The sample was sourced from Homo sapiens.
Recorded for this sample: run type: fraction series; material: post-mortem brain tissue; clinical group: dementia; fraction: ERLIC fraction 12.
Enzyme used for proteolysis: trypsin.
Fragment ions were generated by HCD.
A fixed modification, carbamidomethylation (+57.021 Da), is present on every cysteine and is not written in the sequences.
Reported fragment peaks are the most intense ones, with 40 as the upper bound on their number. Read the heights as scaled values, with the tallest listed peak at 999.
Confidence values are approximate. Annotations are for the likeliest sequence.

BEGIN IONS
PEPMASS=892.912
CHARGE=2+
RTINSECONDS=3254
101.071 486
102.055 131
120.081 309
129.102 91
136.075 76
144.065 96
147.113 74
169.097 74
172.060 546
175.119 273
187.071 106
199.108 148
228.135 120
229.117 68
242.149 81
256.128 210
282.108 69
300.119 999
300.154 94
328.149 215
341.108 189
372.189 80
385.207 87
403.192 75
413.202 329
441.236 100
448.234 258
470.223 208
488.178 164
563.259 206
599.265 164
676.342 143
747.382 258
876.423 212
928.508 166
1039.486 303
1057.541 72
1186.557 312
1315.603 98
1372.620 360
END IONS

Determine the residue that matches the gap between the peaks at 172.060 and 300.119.
A gap of 128.059 fits glutamine (Q), residue mass 128.059.

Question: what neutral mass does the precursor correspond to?
M = (m/z − 1.00728) × 2 = 1783.809 Da.

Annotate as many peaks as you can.
y1 (175.119) | y3 (448.234) | y4 (563.259) | y5 (676.342) | y6 (747.382) | y7 (876.423) | y8 (1039.486) | y9 (1186.557) | y10 (1315.603) | y11 (1372.620) | b1 (172.060) | b2 (300.119) | b3 (413.202) | b4 (470.223) | b5 (599.265) | b2-H2O (282.108) | a1 (144.065) | a3 (385.207) | int GE (187.071) | int LD (229.117) | int QL (242.149) | int LGE (300.154) | imm(Q) (101.071) | imm(E) (102.055) | imm(F) (120.081) | imm(Y) (136.075)

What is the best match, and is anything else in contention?
[Acetyl]-EQLGEFYEALDCLR (0.99)

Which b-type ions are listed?
b1, b2, b3, b4 and b5.

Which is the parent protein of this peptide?
Alpha-1-acid glycoprotein 1 (ORM1, P02763), residues 154 to 167.

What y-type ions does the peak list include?
y1, y3, y4, y5, y6, y7, y8, y9, y10 and y11.

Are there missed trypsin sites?
It has none.